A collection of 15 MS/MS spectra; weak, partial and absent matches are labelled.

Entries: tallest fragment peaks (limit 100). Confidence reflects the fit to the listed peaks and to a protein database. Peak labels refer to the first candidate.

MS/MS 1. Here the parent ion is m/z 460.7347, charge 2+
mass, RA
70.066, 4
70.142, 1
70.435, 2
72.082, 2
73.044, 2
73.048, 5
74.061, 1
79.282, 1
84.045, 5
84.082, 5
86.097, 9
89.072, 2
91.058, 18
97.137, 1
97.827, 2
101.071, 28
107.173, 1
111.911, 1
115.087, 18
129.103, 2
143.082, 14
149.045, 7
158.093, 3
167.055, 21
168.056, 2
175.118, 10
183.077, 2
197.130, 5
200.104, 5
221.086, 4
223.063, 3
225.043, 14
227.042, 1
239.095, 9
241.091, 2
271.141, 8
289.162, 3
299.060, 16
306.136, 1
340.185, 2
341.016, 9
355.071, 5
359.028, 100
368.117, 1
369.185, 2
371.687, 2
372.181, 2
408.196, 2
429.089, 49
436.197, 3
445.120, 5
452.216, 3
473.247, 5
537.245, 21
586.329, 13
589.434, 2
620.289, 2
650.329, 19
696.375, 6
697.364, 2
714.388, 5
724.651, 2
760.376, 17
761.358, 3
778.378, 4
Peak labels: y1 at 175.118; y2 at 289.162; y3 at 436.197; y4 at 537.245; y5 at 650.329; b2 at 143.082; b3 at 271.141; y1-NH3 at 158.093; y4-CH4SO at 473.247; y5-CH4SO at 586.329; y6-CH4SO at 714.388; y6-H2O at 760.376; y6-NH3 at 761.358; a2 at 115.087; imm T at 74.061; imm Q-NH3 at 84.045; imm L/I at 86.097; imm Q at 101.071
Top candidate: AAQLTM(ox)NR - 0.99
Monoisotopic mass: 919.4546 Da
Precursor error: +0.3 ppm
Share of listed intensity explained: 35%
Taxon: Pseudomonas aeruginosa

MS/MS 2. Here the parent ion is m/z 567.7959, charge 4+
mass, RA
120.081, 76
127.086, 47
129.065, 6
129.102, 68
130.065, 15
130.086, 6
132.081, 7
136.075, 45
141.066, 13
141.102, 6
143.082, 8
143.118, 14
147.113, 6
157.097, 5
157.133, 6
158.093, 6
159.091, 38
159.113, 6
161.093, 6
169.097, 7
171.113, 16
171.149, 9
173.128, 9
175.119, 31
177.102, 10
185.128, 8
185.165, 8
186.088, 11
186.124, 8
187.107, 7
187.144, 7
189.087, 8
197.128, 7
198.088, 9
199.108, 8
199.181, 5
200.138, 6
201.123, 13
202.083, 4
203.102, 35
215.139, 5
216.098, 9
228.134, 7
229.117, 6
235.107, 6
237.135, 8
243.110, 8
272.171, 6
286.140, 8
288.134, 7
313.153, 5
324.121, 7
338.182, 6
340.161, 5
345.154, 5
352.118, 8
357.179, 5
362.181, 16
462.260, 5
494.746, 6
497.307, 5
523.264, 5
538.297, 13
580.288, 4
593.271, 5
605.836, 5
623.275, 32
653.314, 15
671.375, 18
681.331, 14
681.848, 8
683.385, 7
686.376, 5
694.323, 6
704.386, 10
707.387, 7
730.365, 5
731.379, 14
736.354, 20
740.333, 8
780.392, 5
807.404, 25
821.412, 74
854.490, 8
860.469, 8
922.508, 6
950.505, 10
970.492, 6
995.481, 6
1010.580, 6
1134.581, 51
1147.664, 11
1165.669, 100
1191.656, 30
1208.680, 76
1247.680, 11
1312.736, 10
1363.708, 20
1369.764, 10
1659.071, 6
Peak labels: y1 at 175.119; y4 at 538.297; y5 at 653.314; y7 at 821.412; y12 at 1247.680; y13²⁺ at 681.848; y14²⁺ at 731.379; b2 at 237.135; b6 at 623.275; b7 at 736.354; b8 at 807.404; b11 at 1134.581; y1-NH3 at 158.093; GGA internal at 186.088; LGG internal at 228.134; AVD internal at 286.140; imm Y at 136.075
Top candidate: HVAEADIAVDLGGAKPADSYLR - 0.99
Monoisotopic mass: 2267.1546 Da
Precursor error: -0.1 ppm
Share of listed intensity explained: 26%

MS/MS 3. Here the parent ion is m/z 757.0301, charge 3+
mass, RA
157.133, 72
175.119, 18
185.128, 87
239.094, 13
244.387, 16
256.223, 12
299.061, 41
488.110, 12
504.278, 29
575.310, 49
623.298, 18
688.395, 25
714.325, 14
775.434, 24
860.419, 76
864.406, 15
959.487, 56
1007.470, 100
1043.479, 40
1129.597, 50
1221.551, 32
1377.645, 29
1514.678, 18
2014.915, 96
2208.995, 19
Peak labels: y1 at 175.119; y4 at 504.278; y5 at 575.310; y6 at 688.395; y7 at 775.434; y11 at 1221.551; y13 at 1377.645; y14 at 1514.678; y18²⁺ at 1007.470; b2 at 185.128; a2 at 157.133
Top candidate: ALAPC(cam)ELHGVSEDDSIASIER - 0.99
Monoisotopic mass: 2268.0692 Da
Precursor error: -0.3 ppm
Share of listed intensity explained: 50%
Taxon: Pseudomonas aeruginosa

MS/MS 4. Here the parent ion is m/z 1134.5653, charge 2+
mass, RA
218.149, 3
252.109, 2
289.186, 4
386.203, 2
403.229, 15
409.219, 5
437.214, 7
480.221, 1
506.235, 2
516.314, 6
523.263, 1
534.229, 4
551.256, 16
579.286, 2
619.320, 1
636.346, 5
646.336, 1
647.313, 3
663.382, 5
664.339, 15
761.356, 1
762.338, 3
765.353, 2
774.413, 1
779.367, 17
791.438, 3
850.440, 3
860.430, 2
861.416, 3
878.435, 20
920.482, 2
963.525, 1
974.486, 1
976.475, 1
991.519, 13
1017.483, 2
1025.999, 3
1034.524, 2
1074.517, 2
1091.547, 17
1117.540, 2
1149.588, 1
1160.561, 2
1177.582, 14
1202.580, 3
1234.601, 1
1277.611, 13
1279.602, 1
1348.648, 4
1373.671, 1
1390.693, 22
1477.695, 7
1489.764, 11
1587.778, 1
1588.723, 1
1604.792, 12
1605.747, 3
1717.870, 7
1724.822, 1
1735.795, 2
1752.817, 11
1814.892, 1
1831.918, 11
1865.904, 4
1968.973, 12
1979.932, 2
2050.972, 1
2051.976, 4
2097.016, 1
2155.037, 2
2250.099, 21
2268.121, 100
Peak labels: y7 at 779.367; y8 at 878.435; y9 at 991.519; y11 at 1177.582; b8 at 1091.547; b10 at 1277.611; b11 at 1390.693; b12 at 1489.764; y7-H2O at 761.356; y7-NH3 at 762.338; y8-H2O at 860.430; y8-NH3 at 861.416; y9-NH3 at 974.486; y11-NH3 at 1160.561; b8-NH3 at 1074.517; b9-H2O at 1202.580; b11-NH3 at 1373.671; precursor at 2268.121
Top candidate: FFHKLM(ox)RDEGLVGSDEPFK - 0.60

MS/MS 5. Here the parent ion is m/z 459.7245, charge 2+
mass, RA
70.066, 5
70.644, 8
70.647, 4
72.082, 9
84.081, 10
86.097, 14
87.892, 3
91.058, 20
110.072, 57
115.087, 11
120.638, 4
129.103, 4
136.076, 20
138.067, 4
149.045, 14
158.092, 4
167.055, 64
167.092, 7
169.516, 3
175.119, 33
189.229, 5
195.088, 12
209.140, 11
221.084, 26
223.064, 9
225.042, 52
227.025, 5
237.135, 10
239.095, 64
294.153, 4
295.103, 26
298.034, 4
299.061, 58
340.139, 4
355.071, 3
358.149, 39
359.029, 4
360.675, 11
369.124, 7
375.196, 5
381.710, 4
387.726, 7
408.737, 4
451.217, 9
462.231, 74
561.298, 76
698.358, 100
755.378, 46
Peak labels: y1 at 175.119; y3 at 375.196; y4 at 462.231; y5 at 561.298; y6 at 698.358; y7 at 755.378; b3 at 358.149; y1-NH3 at 158.092; b3-H2O at 340.139; GH-CO internal at 167.092; GH internal at 195.088; HV-CO internal at 209.140; HV internal at 237.135; GHV internal at 294.153; imm V at 72.082; imm H at 110.072; imm Y at 136.076
Top candidate: YGHVSAER - 0.99
Monoisotopic mass: 917.4355 Da
Precursor error: -1.2 ppm
Share of listed intensity explained: 52%
Taxon: Pseudomonas aeruginosa

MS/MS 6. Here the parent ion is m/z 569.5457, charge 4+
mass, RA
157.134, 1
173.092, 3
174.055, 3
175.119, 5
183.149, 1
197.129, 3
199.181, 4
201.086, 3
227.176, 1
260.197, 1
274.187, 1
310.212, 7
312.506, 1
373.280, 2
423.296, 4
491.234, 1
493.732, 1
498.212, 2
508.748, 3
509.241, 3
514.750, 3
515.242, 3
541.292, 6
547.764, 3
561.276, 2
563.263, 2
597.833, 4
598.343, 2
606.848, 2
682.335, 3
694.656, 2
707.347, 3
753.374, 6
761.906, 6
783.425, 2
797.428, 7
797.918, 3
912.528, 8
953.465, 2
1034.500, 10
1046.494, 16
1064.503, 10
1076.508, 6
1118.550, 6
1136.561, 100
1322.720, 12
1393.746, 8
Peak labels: y1 at 175.119; y3 at 498.212; y5 at 682.335; y6 at 753.374; y8 at 953.465; y14³⁺ at 561.276; b10²⁺ at 541.292; b11²⁺ at 597.833; b12 at 1322.720; b13 at 1393.746; b14²⁺ at 761.906; b15²⁺ at 797.428; y9-NH3 at 1064.503
Top candidate: RLPLGGSRDEIQAEAIAC(cam)YR - 0.90
Monoisotopic mass: 2274.1539 Da
Precursor error: -0.1 ppm
Share of listed intensity explained: 26%
Taxon: Pseudomonas aeruginosa

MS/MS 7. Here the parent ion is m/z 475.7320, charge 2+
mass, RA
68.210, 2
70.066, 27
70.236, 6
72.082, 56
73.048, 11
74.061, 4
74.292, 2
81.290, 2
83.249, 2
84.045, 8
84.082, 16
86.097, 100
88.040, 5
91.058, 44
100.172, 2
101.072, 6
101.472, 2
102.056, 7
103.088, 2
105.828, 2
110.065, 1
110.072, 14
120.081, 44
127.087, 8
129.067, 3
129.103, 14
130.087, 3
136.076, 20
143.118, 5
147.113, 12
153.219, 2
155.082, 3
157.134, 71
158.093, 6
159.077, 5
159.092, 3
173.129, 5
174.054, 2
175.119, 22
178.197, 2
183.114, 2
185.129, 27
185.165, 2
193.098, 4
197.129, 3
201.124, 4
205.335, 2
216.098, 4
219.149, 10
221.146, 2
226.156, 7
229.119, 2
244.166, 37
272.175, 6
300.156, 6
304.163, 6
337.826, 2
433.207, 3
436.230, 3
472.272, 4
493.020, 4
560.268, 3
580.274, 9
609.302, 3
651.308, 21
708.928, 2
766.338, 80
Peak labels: y1 at 175.119; y2 at 304.163; y3 at 433.207; y4 at 580.274; y5 at 651.308; y6 at 766.338; b2 at 185.129; b3 at 300.156; y1-NH3 at 158.093; a2 at 157.134; LD-CO internal at 201.124; LD internal at 229.119; imm E-H2O at 84.045; imm L/I at 86.097; imm D at 88.040; imm E at 102.056; imm F at 120.081
Top candidate: ALDAFEER - 0.99
Monoisotopic mass: 949.4505 Da
Precursor error: -1.1 ppm
Share of listed intensity explained: 52%
Taxon: Pseudomonas aeruginosa

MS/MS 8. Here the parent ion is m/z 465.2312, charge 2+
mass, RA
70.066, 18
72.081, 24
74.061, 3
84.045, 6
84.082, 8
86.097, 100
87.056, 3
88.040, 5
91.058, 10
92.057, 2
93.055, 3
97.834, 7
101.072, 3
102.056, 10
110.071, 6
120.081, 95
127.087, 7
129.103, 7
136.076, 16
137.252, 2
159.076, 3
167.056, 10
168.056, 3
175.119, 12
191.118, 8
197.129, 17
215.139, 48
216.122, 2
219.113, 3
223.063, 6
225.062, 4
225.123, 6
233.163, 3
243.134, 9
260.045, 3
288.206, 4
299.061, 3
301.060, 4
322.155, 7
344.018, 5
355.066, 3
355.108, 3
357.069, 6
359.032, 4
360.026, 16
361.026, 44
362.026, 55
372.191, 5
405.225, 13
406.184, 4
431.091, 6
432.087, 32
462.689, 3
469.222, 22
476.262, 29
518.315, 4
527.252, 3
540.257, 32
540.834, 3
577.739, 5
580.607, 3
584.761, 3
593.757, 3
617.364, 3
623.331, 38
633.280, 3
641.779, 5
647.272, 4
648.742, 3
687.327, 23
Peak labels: y1 at 175.119; y2 at 322.155; y3 at 469.222; y4 at 540.257; y5 at 687.327; b2 at 243.134; y3-CH4SO at 405.225; y4-CH4SO at 476.262; y5-CH4SO at 623.331; b2-H2O at 225.123; b3-H2O at 372.191; a1 at 102.056; a2 at 215.139; FA-CO internal at 191.118; FA internal at 219.113; imm E-H2O at 84.045; imm L/I at 86.097; imm F at 120.081
Top candidate: ELFAFM(ox)R - 0.99
Monoisotopic mass: 928.4477 Da
Precursor error: +0.2 ppm
Share of listed intensity explained: 53%
Taxon: Pseudomonas aeruginosa

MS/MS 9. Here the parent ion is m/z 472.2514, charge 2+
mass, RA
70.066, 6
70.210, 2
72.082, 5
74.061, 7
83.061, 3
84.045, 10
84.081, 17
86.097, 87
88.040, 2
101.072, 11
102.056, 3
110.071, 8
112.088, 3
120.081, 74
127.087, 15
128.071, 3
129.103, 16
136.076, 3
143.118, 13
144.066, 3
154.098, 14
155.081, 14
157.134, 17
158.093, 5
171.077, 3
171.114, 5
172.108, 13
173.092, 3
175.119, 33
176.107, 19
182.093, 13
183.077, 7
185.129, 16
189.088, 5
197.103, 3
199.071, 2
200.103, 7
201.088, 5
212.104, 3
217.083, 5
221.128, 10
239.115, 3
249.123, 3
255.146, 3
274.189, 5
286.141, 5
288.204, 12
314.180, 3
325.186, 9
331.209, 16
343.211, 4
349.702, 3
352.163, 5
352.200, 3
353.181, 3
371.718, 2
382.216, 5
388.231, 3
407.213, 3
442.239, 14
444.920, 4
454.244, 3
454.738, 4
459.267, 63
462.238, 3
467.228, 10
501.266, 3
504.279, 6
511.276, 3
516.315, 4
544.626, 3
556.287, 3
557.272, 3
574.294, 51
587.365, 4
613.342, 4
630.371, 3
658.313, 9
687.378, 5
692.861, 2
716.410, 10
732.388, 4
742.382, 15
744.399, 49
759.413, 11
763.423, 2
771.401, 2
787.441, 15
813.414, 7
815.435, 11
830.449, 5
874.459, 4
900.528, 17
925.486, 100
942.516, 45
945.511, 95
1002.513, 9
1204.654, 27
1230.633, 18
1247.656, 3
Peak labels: y1 at 175.119; y2 at 274.189; y3 at 331.209; y4 at 459.267; y5 at 574.294; y6 at 687.378; y7 at 744.399; y8 at 815.435; b2 at 200.103; y1-NH3 at 158.093; y3-NH3 at 314.180; y4-NH3 at 442.239; y5-H2O at 556.287; y5-NH3 at 557.272; b2-H2O at 182.093; b2-NH3 at 183.077; b3-H2O at 239.115; b4-H2O at 352.200; b4-NH3 at 353.181; b5-H2O at 467.228; a1 at 101.072; a2 at 172.108; GLD internal at 286.141; imm V at 72.082; imm Q-NH3 at 84.045; imm L/I at 86.097; imm D at 88.040; imm R-NH3 at 112.088
Top candidate: QAGLDQGVR - 0.99
Monoisotopic mass: 942.4883 Da
Precursor error: -0.0 ppm
Share of listed intensity explained: 36%
Taxon: Pseudomonas aeruginosa

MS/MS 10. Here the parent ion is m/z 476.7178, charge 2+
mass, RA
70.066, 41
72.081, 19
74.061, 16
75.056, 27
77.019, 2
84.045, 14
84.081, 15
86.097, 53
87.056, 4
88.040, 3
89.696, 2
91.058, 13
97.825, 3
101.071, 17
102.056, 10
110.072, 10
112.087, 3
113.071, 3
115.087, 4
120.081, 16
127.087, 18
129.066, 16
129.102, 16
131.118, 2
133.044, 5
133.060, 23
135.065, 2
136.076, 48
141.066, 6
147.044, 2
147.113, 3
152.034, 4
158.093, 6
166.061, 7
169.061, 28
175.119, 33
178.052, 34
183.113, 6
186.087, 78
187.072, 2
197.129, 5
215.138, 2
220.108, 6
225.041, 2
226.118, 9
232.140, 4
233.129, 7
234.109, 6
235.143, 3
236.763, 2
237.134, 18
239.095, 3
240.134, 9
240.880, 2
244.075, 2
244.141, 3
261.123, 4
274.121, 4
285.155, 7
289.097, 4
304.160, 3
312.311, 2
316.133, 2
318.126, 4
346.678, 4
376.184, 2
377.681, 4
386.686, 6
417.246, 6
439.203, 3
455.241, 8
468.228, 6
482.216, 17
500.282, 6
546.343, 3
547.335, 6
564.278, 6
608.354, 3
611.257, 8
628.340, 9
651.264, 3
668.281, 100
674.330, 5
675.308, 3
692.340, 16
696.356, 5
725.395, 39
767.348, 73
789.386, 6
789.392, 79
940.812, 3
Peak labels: y1 at 175.119; y3 at 482.216; y4 at 611.257; y5 at 668.281; y6 at 767.348; b2 at 186.087; b3 at 285.155; y2-NH3 at 318.126; y7-H2O²⁺ at 439.203; b2-NH3 at 169.061; a2 at 158.093; imm V at 72.081; imm E-H2O at 84.045; imm Q at 101.071; imm E at 102.056; imm R-NH3 at 112.087; imm F at 120.081; imm C(cam) at 133.044
Top candidate: GQVGEFC(cam)R - 0.99
Monoisotopic mass: 951.4233 Da
Precursor error: -2.3 ppm
Share of listed intensity explained: 38%
Taxon: Pseudomonas aeruginosa

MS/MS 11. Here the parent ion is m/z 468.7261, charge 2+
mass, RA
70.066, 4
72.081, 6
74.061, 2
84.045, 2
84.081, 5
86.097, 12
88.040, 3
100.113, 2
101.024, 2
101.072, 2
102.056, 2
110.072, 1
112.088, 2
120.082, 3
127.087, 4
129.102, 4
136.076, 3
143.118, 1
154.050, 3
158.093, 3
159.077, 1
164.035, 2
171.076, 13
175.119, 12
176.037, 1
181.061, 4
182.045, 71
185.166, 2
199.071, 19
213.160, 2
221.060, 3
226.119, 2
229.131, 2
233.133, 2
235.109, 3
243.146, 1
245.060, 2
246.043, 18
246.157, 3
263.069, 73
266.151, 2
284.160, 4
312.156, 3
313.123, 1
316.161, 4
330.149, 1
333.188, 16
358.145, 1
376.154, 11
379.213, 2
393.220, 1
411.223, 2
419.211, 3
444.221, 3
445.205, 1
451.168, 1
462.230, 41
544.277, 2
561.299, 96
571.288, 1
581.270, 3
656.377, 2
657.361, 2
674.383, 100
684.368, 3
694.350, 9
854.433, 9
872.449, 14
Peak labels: y1 at 175.119; y2 at 246.157; y3 at 333.188; y4 at 462.230; y5 at 561.299; y6 at 674.383; b2 at 263.069; b3 at 376.154; y1-NH3 at 158.093; y2-NH3 at 229.131; y3-NH3 at 316.161; y4-H2O at 444.221; y4-NH3 at 445.205; y5-NH3 at 544.277; y6-H2O at 656.377; y6-NH3 at 657.361; b2-CH4SO at 199.071; b2-H2O at 245.060; b3-CH4SO at 312.156; b3-H2O at 358.145; b4-CH4SO at 411.223; a1 at 88.040; SA internal at 159.077; IV-CO internal at 185.166; IV internal at 213.160; imm V at 72.081; imm E-H2O at 84.045; imm L/I at 86.097; imm E at 102.056; imm R-NH3 at 112.088
Top candidate: DM(ox)IVESAR - 0.99
Monoisotopic mass: 935.4382 Da
Precursor error: -0.6 ppm
Share of listed intensity explained: 67%
Taxon: Pseudomonas aeruginosa

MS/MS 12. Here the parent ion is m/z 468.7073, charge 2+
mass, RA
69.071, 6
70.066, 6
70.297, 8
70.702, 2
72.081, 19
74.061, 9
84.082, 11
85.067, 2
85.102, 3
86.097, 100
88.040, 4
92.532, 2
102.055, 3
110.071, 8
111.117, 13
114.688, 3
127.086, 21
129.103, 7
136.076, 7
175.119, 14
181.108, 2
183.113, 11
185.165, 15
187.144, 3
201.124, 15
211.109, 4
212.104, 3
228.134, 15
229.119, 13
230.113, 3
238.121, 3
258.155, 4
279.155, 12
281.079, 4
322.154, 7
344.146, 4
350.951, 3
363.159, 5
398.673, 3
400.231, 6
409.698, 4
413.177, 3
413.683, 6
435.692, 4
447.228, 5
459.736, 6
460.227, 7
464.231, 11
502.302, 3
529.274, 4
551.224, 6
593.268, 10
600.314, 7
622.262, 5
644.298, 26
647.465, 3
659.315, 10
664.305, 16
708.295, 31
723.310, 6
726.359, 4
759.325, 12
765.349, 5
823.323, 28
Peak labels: y1 at 175.119; y4 at 464.231; y5 at 593.268; y6 at 708.295; y7 at 823.323; b2 at 229.119; b3 at 344.146; y4-CH4SO at 400.231; y5-CH4SO at 529.274; y6-CH4SO at 644.298; y7-CH4SO at 759.325; b2-H2O at 211.109; a2 at 201.124; imm L/I at 86.097; imm D at 88.040; imm E at 102.055
Top candidate: LDDEAM(ox)AR - 0.85; else DIDEMASR - 0.10
Another sequence also explains some of the peaks.
Monoisotopic mass: 935.4018 Da
Precursor error: -1.9 ppm
Share of listed intensity explained: 47%

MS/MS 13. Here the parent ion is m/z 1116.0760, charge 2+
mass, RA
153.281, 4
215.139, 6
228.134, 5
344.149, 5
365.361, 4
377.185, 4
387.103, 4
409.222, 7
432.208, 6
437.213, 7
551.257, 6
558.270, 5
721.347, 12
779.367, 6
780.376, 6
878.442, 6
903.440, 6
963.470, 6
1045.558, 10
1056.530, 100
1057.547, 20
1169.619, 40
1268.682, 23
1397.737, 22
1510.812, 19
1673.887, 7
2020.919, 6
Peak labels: y10 at 1056.530; y11 at 1169.619; y12 at 1268.682; y13 at 1397.737; y14 at 1510.812; y15 at 1673.887; b2 at 215.139; b5 at 558.270; b6 at 721.347; b8 at 963.470
Top candidate: LTDDLYLEVLPITGSEEAPR - 0.90
Monoisotopic mass: 2230.1369 Da
Precursor error: +0.2 ppm
Share of listed intensity explained: 68%

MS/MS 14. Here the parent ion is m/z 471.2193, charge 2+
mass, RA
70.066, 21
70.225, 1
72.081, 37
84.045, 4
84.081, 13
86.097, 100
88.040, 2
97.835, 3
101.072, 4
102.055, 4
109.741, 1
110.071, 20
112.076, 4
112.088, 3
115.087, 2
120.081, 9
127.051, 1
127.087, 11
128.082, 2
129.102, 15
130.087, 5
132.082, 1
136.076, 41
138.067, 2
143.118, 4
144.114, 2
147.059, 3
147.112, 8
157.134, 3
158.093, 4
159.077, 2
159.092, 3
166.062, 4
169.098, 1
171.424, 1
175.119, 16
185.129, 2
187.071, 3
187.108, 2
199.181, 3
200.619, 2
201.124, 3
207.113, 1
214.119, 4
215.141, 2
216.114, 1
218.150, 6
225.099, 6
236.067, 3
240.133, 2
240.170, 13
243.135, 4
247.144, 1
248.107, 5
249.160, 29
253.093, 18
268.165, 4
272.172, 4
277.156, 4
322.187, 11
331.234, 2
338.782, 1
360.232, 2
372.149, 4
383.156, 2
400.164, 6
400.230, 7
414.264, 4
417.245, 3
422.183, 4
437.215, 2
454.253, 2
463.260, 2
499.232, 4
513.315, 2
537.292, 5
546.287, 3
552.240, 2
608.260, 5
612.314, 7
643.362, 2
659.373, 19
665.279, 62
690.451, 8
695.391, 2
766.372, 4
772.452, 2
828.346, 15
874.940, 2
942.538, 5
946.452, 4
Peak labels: y1 at 175.119; y3 at 422.183; y4 at 608.260; y5 at 665.279; y6 at 828.346; b2 at 277.156; y1-NH3 at 158.093; a2 at 249.160; imm L/I at 86.097; imm R-NH3 at 112.088; imm Y at 136.076; imm W at 159.092
Top candidate: LYGWC(cam)SR - 0.98
Monoisotopic mass: 940.4225 Da
Precursor error: +1.6 ppm
Share of listed intensity explained: 42%
Taxon: Pseudomonas aeruginosa

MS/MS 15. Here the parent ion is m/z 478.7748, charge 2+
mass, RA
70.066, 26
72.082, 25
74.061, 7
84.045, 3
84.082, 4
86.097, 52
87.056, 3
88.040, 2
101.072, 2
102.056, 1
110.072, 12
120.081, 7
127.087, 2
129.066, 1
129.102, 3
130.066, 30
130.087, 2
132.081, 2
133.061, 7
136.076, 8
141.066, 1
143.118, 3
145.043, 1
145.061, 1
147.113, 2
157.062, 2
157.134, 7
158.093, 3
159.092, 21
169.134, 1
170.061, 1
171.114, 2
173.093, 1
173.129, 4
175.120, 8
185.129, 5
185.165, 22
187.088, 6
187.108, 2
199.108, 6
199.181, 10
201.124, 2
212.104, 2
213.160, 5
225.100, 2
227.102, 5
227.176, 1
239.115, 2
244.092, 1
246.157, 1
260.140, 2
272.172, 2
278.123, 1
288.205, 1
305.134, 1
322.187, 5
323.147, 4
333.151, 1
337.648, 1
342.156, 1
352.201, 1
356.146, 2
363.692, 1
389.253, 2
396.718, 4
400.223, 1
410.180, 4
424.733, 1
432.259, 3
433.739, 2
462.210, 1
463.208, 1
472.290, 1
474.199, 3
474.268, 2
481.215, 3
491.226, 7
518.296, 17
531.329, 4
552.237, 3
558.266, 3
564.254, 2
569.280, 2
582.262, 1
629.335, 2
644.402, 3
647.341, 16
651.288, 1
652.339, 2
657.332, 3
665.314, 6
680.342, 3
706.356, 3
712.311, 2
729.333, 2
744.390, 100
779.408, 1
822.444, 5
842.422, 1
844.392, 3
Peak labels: y1 at 175.120; y2 at 288.205; y3 at 389.253; y4 at 518.296; y5 at 647.341; y6 at 744.390; b2 at 213.160; y1-NH3 at 158.093; y5-H2O at 629.335; y6-H2O²⁺ at 363.692; a2 at 185.165; PE-CO internal at 199.108; PE internal at 227.102; PEE internal at 356.146; imm P at 70.066; imm V at 72.082; imm T at 74.061; imm E-H2O at 84.045; imm L/I at 86.097; imm E at 102.056
Top candidate: LVPEETLR - 0.99
Monoisotopic mass: 955.5338 Da
Precursor error: +1.3 ppm
Share of listed intensity explained: 53%

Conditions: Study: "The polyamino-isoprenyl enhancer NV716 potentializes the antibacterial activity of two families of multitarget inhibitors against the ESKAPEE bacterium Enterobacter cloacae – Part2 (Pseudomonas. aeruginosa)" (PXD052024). Sample: Pseudomonas aeruginosa BWHPSA046. Digestion of the proteins employed trypsin. Tandem mass spectra were obtained on Q Exactive Plus. The peak lists were processed by MaxQuant, which moves fragments of known charge to their 1+ m/z.